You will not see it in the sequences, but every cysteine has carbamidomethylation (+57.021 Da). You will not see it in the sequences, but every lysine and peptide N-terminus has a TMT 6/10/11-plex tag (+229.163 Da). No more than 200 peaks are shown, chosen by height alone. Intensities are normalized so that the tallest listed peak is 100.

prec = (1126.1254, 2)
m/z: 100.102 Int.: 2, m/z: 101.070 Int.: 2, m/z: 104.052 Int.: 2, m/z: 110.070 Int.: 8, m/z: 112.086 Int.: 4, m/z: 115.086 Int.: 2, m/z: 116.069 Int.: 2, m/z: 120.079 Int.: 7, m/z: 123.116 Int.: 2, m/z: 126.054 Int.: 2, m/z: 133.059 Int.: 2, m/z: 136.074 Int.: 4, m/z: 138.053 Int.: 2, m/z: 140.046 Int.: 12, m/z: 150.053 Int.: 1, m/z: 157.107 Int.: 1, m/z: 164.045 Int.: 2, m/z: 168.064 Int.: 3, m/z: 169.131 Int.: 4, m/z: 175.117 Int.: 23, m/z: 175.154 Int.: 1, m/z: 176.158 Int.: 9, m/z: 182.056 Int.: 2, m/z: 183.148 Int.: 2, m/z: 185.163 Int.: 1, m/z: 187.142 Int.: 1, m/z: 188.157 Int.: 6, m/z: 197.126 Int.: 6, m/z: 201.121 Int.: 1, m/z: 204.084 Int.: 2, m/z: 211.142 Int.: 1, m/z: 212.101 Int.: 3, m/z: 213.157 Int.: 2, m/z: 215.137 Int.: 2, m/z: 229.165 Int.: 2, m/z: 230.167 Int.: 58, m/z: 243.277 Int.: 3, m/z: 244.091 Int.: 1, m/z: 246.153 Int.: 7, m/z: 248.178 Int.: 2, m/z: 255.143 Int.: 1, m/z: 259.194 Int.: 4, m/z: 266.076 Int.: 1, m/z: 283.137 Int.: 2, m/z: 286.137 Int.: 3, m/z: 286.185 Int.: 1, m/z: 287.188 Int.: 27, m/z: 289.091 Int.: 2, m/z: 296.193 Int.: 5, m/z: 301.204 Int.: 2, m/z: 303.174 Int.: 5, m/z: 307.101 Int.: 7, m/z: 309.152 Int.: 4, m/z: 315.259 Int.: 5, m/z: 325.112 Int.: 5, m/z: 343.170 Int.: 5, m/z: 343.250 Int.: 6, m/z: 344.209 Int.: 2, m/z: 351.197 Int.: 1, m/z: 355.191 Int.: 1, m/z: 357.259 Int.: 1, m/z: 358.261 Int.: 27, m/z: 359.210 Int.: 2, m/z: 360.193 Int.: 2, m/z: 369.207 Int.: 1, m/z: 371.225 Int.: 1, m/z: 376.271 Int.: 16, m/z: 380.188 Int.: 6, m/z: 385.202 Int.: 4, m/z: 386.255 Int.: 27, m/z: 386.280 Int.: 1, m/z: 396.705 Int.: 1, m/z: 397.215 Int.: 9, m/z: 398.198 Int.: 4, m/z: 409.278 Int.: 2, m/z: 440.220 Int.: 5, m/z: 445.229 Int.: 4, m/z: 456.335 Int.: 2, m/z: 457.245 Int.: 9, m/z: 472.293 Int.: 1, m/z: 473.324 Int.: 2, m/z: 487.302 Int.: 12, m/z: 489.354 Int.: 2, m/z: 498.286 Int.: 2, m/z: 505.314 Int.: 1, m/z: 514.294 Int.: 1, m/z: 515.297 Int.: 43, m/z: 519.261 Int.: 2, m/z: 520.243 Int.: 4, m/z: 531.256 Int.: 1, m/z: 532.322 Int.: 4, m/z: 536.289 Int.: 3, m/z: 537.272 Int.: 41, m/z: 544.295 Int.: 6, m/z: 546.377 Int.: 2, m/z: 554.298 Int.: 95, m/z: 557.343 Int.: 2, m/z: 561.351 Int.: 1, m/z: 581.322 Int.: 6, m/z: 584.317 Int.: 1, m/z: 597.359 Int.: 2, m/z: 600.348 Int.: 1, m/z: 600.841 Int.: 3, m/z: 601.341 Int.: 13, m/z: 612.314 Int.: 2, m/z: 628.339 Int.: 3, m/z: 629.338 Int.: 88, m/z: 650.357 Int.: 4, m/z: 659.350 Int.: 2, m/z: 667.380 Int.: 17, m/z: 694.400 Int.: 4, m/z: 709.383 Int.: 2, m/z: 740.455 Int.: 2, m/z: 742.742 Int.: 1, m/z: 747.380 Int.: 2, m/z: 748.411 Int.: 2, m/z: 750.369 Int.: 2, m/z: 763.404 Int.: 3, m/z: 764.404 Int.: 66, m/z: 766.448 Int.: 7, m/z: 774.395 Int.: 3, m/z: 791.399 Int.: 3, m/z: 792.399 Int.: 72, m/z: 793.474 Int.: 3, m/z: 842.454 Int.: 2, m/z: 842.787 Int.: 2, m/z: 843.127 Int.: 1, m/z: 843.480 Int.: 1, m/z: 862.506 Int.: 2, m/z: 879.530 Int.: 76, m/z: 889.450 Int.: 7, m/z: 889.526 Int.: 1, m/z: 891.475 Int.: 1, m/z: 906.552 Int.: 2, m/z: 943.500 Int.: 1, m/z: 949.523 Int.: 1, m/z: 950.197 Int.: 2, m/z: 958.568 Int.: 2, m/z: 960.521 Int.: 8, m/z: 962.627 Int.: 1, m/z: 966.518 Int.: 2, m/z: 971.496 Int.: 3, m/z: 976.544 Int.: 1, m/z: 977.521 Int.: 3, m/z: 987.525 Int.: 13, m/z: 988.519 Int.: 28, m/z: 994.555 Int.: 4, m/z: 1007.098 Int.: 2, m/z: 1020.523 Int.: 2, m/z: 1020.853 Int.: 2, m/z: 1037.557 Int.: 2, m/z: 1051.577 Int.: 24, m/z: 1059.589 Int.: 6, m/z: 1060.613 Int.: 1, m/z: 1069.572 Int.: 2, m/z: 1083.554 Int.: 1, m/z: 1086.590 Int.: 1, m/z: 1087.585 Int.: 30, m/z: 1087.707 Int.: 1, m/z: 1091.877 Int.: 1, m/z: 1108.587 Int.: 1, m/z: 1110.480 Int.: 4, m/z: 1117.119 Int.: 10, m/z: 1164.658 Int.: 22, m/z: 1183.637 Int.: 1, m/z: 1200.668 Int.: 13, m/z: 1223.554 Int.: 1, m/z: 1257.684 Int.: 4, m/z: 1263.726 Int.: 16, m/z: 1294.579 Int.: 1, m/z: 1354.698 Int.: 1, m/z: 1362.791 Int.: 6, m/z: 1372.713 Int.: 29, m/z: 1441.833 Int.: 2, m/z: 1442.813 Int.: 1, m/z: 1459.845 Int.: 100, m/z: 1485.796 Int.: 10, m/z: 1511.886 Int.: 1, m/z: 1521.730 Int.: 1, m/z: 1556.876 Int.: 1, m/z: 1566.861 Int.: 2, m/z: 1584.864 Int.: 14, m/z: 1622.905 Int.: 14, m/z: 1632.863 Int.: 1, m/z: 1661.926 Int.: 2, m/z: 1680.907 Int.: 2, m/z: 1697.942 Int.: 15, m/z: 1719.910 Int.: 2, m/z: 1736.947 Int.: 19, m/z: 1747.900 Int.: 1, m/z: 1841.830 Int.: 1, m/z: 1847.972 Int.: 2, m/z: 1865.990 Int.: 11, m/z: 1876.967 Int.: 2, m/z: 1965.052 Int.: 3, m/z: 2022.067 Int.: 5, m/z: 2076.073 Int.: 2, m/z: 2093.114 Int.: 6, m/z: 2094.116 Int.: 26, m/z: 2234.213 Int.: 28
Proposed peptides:
1. GVENYPVVLGDLVLPPNAR, 99%
PTMs: only the fixed ones
Chemical formula: C100[13C]4H168N25[15N]O29
Calculated mass: 2250.2575 Da
Mass error: -9.4 ppm
Backbone bonds with an ion: 18 of 18
Protein match: Uncharacterized protein (NEMVEDRAFT_v1g243536, A7S8C5)
Protein positions: 152-170
Species: Nematostella vectensis
Measured neutral mass: 2250.236 Da
Peak annotations:
175.117 y1
246.153 y2
360.193 y3
457.245 y4
554.298 y5
667.380 y6
766.448 y7
879.530 y8
994.555 y9
1051.577 y10
1164.658 y11
1263.726 y12
1362.791 y13
1459.845 y14
1622.905 y15
1736.947 y16
1865.990 y17
1965.052 y18
287.188 b1
386.255 b2
515.297 b3
629.338 b4
792.399 b5
889.450 b6
988.519 b7
1087.585 b8
1200.668 b9
1257.684 b10
1372.713 b11
1485.796 b12
1584.864 b13
1697.942 b14
157.107 y1-H2O
343.170 y3-NH3
440.220 y4-NH3
537.272 y5-NH3
650.357 y6-NH3
862.506 y8-NH3
976.544 y9-H2O
977.521 y9-NH3
1441.833 y14-H2O
1442.813 y14-NH3
1719.910 y16-NH3
1847.972 y17-H2O
612.314 b4-NH3
774.395 b5-H2O
971.496 b7-NH3
1069.572 b8-H2O
1183.637 b9-NH3
1354.698 b11-H2O
1566.861 b13-H2O
1680.907 b14-NH3
259.194 a1
358.261 a2
487.302 a3
601.341 a4
764.404 a5
960.521 a7
1059.589 a8
1556.876 a13
1117.119 precursor-H2O^2
169.131 internal-PV-CO
183.148 internal-LP-CO
185.163 internal-VL-CO
197.126 internal-PV
211.142 internal-LP
212.101 internal-PN
213.157 internal-VL
244.091 internal-EN
283.137 internal-PNA
286.137 internal-LGD
296.193 internal-PVV
309.152 internal-PPN
380.188 internal-PPNA
385.202 internal-VLGD
409.278 internal-PVVL
581.322 internal-PVVLGD
112.086 immonium R-NH3
136.074 immonium Y
230.167 cleaved tag

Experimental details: Organism(s): Nematostella vectensis. The sample: material: decellularized mesoglea (extracellular matrix). The protease here was trypsin. These spectra were measured on Q Exactive.